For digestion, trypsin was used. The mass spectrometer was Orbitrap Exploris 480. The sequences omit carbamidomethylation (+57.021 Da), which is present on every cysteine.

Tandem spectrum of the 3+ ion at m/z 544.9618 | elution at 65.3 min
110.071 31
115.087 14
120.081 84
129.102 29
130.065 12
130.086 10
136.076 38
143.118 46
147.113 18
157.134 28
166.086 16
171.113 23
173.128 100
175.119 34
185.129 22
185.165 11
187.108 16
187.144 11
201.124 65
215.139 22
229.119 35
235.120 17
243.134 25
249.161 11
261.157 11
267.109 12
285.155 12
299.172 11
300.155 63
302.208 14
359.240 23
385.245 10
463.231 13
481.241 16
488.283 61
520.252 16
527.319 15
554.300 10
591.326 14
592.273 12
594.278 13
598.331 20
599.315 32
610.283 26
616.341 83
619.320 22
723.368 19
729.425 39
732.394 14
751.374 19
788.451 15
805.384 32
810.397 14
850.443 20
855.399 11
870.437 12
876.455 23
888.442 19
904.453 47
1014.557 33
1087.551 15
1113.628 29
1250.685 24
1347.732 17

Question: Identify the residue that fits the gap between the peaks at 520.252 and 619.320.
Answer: The peaks are 99.068 apart, matching valine (V) with residue mass 99.068.

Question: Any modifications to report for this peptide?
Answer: None.

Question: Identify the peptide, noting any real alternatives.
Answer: {"GLDPHVEGVLQEALR": "99%"}

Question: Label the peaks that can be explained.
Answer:
175.119 y1
359.240 y3
488.283 y4
616.341 y5
729.425 y6
1014.557 y9
1113.628 y10
1250.685 y11
1347.732 y12
171.113 b2
520.252 b5
619.320 b6
805.384 b8
904.453 b9
598.331 y5-18
599.315 y5-17
723.368 y13-17^2
143.118 a2
591.326 a6
876.455 a9
463.231 internal LDPH
110.071 immonium H

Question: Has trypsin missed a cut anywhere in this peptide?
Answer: Count: 0.

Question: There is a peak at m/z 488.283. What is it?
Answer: The peak at m/z 488.283 comes from y4, that is, the last 4 residues (EALR), charge 1+.